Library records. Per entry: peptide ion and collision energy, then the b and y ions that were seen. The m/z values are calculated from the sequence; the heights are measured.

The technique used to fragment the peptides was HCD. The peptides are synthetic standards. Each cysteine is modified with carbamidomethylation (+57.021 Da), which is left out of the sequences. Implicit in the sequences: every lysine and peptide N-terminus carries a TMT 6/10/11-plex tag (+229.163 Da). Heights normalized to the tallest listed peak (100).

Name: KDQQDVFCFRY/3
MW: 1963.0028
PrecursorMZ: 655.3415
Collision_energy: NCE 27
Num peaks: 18
182.08 4 y1
294.22 5 b1²⁺
351.73 100 b2²⁺
415.76 9 b3²⁺
479.79 7 b4²⁺
485.25 2 y3
537.30 52 b5²⁺
586.84 16 b6²⁺
645.28 3 y4
660.37 11 b7²⁺
702.46 1 b2
740.39 9 b8²⁺
792.35 5 y5
813.92 3 b9²⁺
891.42 11 y6
1006.45 4 y7
1134.50 2 y8
1262.56 11 y9

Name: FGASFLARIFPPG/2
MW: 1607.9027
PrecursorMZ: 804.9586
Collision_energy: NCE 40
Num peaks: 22
173.09 69 y2
270.14 100 y3
377.24 19 b1
417.21 2 y4
434.26 18 b2
505.30 18 b3
540.31 54 b8²⁺
592.33 25 b4
596.86 10 b9²⁺
670.39 11 b10²⁺
718.92 3 b11²⁺
739.40 48 b5
757.44 5 y7
852.48 31 b6
870.52 5 y8
923.52 20 b7
1017.59 5 y9
1079.62 3 b8
1104.62 6 y10
1175.66 13 y11
1232.68 19 y12
1339.77 2 b10

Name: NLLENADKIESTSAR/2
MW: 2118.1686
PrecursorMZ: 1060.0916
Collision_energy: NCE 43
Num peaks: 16
175.12 28 y1
246.16 5 y2
333.19 6 y3
344.21 100 b1
434.24 9 y4
457.30 49 b2
521.27 24 y5
560.83 8 y8²⁺
570.38 22 b3
650.31 4 y6
699.42 13 b4
763.39 5 y7
813.47 10 b5
884.50 3 b6
999.53 12 b7
1120.65 19 y8

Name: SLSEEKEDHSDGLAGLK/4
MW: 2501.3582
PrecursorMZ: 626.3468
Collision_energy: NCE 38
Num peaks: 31
245.18 2 y2²⁺
317.20 4 b1
376.28 52 y1
430.29 5 b2
489.36 18 y2
505.27 30 b9³⁺
517.32 4 b3
534.28 18 b10³⁺
546.38 77 y3
563.82 1 y9²⁺
566.83 14 b6²⁺
572.62 59 b11³⁺
591.63 100 b12³⁺
617.42 64 y4
619.68 2 y13³⁺
629.32 9 b13³⁺
631.36 20 b7²⁺
646.36 6 b4
653.00 4 b14³⁺
672.01 2 b15³⁺
688.87 91 b8²⁺
730.50 5 y5
757.40 9 b9²⁺
775.40 3 b5
787.52 10 y6
800.91 2 b10²⁺
858.43 4 b11²⁺
886.94 8 b12²⁺
902.55 5 y7
943.48 1 b13²⁺
989.58 3 y8

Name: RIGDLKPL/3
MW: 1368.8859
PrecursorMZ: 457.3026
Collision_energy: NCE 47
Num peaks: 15
132.10 1 y1
193.64 18 b1²⁺
229.15 87 y2
278.69 6 b3²⁺
336.21 100 b4²⁺
392.75 6 b5²⁺
492.82 1 y7²⁺
499.36 2 b2
556.38 6 b3
571.38 1 b6²⁺
586.41 5 y3
671.40 48 b4
699.50 2 y4
784.49 17 b5
984.63 1 y7

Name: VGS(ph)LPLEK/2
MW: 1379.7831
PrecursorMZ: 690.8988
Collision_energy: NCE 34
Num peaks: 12
329.24 41 b1
358.23 3 y4²⁺
376.28 53 y1
386.26 27 b2
505.32 20 y2
553.26 1 b3
618.40 9 y3
666.34 1 b4
715.46 100 y4
828.54 30 y5
876.48 1 b6
1005.52 2 b7

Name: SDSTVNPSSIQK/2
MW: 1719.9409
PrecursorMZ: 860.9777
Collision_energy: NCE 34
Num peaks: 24
317.20 21 b1
376.28 71 y1
432.23 100 b2
444.77 3 y6²⁺
504.33 64 y2
519.26 25 b3
617.42 21 y3
620.31 55 b4
645.37 2 y10²⁺
704.45 22 y4
719.38 57 b5
791.48 11 y5
833.42 96 b6
888.54 93 y6
930.47 3 b7
1002.58 36 y7
1017.51 7 b8
1101.65 9 y8
1104.54 8 b9
1202.69 6 y9
1217.62 7 b10
1289.73 17 y10
1345.68 7 b11
1404.75 3 y11